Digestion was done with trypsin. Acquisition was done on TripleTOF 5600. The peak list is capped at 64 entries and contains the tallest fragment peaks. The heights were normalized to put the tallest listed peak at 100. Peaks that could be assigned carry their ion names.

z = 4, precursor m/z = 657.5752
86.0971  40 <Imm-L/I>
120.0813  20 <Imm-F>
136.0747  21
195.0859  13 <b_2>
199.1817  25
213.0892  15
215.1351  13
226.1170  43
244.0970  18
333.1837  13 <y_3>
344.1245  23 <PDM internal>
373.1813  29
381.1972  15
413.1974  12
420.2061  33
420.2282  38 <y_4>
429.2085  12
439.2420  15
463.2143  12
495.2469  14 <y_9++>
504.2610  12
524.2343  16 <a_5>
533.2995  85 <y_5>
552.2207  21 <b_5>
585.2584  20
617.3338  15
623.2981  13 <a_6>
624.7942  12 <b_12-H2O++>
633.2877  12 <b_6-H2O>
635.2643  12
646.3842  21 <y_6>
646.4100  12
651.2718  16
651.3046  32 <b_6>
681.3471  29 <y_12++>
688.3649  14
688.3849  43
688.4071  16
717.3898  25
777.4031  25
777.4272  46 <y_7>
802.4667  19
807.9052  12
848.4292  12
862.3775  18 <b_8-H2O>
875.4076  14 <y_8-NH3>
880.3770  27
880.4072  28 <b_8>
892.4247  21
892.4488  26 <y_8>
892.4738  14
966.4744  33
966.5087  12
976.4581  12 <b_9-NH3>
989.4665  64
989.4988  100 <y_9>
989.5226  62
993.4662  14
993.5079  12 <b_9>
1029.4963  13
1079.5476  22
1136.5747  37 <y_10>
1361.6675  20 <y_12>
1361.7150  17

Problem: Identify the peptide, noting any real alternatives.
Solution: GHNGWVTQIATTPQFPDMILSASR (99%)

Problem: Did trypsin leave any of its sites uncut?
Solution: Count: 0.